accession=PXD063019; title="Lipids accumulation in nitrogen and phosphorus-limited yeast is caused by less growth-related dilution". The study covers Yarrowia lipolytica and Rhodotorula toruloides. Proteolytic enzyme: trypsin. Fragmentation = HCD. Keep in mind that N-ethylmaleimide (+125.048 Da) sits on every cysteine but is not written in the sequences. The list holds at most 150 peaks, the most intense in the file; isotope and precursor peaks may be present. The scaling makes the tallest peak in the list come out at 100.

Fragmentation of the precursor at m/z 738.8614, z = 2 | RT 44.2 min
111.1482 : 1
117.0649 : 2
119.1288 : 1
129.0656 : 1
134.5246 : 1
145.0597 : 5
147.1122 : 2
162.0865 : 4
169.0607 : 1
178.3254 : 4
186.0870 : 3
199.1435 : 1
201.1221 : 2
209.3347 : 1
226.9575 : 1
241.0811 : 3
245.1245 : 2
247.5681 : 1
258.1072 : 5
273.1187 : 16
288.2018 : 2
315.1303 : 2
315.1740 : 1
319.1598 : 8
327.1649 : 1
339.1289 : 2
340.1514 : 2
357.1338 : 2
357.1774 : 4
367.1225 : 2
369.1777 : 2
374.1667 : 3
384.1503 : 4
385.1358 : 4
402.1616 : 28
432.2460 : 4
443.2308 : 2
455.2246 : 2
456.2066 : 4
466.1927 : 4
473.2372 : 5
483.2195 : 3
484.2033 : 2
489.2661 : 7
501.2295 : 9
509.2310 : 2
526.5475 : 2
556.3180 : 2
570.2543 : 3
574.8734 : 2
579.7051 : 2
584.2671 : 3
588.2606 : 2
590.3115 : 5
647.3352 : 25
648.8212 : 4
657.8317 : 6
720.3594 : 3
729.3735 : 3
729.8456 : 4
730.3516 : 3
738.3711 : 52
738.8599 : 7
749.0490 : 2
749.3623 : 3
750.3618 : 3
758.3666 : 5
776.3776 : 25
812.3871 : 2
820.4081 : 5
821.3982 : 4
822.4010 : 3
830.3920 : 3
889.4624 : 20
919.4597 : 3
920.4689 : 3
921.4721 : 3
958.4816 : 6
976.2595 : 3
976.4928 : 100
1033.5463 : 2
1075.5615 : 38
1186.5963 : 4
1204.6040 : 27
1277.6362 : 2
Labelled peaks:
976.4928	y10
1075.5615	y11
402.1616	b4
1204.6040	y12
776.3776	y8
647.3352	y7
889.4624	y9
273.1187	b3
501.2295	b5
319.1598	y3
489.2661	y5
738.8599	precursor²⁺
657.8317	y13-H2O²⁺
958.4816	y10-H2O
590.3115	y6
758.3666	y8-H2O
473.2372	a5
145.0597	b2
258.1072	internal QE
385.1358	b4-NH3
384.1503	b4-H2O
432.2460	y4
357.1774	internal QEV
1186.5963	y12-H2O
483.2195	b5-H2O
374.1667	a4
830.3920	b8
570.2543	b6-H2O
186.0870	internal GQ
315.1303	internal GQE
588.2606	b6
484.2033	b5-NH3
147.1122	y1
245.1245	a3
117.0649	a2
201.1221	internal SL
Sequence: SGQEVSLEGTGLGDK
Confidence: 0.99
Formula: C60H101N17O26
Monoisotopic mass: 1475.7104 Da
Cleavages seen: 12 of 14
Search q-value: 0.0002
Measured neutral mass: 1475.708 Da
Order not shown by the fragments: S1-G2, G13-D14